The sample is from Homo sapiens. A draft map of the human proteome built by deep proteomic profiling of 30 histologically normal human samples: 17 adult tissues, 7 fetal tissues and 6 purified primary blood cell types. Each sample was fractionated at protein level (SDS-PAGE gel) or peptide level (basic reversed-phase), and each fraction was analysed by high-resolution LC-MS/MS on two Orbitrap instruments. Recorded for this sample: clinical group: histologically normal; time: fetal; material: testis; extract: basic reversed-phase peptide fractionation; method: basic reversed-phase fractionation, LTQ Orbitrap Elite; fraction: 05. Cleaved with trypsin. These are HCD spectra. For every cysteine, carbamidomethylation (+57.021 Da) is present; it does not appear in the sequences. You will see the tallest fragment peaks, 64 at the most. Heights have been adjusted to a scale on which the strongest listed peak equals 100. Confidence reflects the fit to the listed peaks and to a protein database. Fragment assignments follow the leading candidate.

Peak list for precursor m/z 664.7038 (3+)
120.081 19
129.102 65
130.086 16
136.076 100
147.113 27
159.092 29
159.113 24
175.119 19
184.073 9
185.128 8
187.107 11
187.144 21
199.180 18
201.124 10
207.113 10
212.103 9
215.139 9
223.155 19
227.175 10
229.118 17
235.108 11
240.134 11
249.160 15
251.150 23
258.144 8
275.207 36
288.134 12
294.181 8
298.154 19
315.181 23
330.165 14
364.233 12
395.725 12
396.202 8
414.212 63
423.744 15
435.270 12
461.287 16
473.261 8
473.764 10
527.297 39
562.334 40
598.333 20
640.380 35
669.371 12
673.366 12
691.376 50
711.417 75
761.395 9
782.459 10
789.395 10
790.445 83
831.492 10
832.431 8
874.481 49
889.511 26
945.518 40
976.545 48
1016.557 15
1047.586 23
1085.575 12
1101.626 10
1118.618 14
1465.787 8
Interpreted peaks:
147.11: y1 +K
275.21: y2 +K
461.29: y3 +W
562.33: y4 +T
691.38: y5 +E
790.45: y6 +V
395.73: y6 2+
889.51: y7 +V
976.55: y8 +S
1047.59: y9 +A
1118.62: y10 +A
414.21: b3 +YIH
527.30: b4 +I
640.38: b5 +L
711.42: b6 +A
874.48: b7 +Y
945.52: b8 +A
473.26: b8 2+
1016.56: b9 +A
129.10: y1-H2O
130.09: y1-NH3
673.37: y5-H2O
396.20: b3-H2O
1085.58: b10-H2O
249.16: a2
159.11: int(SV-CO)
185.13: int(LA)
187.11: int(SV)
199.18: int(IL-CO)
201.12: int(VE-CO)
207.11: int(AY-CO)
223.16: int(IH-CO)
227.18: int(IL)
229.12: int(VE)
235.11: int(AY)
240.13: int(ASV-H2O)
251.15: int(IH)
258.14: int(ASV)
288.13: int(TW)
315.18: int(WK)
330.17: int(VET)
364.23: int(IHI)
435.27: int(HILA)
136.08: Y immonium
159.09: W immonium
Ranked matches: {"YIHILAYAASVVETWKK": "confident, 99%"}
Modifications: none
Intensity explained: 84%
Bond coverage: 14 of 16
Protein match: Negative elongation factor C/D (NELFCD, Q8IXH7)
Location: 356-372
Organism: Homo sapiens
Neutral mass: 1991.090 Da
Order not shown by the fragments: Y1-H3